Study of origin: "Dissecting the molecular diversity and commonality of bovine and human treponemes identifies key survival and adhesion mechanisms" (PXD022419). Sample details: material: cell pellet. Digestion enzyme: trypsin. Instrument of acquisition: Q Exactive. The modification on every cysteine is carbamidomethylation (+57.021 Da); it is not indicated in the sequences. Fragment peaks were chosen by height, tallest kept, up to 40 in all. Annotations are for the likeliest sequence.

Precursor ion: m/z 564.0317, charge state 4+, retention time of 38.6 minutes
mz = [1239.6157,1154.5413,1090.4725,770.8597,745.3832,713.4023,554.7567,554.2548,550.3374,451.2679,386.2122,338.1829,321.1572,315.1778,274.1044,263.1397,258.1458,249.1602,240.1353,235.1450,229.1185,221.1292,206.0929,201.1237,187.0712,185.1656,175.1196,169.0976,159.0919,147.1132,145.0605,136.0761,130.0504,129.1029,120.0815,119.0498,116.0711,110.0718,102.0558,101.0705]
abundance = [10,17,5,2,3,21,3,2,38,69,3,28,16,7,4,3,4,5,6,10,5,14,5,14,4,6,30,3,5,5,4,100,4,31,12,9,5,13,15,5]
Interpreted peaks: 175.1196: y1 +R; 338.1829: y2 +Y; 451.2679: y3 +I; 550.3374: y4 +V; 713.4023: y5 +Y; 229.1185: b2 +VE; 1154.5413: b10; 770.8597: b14^2+; 321.1572: y2-NH3; 201.1237: a2; 145.0605: int(SG); 187.0712: int(GE); 235.1450: int(YV-CO); 240.1353: int(EK-H2O); 258.1458: int(EK); 263.1397: int(YV); 274.1044: int(SGE); 101.0705: immonium Q; 102.0558: immonium E; 110.0718: immonium H; 136.0761: immonium Y
Top hit: VEKENMHTQGISGEYVIYR - 0.90
Chemical formula: C98H153N27O32S | Calculated mass: 2252.0896 Da | Precursor error: +3.6 ppm | Bond coverage: 7 of 18 | Neutral mass: 2252.098 Da | Cleavage: one end was not made by the enzyme